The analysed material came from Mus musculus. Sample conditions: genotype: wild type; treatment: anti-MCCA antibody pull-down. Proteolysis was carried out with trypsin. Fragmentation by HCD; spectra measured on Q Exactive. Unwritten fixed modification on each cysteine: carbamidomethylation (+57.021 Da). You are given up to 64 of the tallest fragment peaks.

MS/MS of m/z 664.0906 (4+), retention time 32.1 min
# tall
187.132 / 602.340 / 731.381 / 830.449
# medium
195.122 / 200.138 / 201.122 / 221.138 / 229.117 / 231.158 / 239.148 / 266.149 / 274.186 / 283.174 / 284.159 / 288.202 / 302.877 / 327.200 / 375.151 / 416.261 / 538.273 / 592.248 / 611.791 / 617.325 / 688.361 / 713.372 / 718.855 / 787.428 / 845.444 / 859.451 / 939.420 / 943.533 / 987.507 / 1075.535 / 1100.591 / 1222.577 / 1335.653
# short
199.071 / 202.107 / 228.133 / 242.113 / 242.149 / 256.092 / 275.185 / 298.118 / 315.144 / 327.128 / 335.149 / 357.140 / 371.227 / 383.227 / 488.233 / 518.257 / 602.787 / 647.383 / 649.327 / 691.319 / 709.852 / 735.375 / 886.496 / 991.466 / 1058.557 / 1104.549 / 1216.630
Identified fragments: -
Peptide call: no confident match
Neutral mass: 2652.333 Da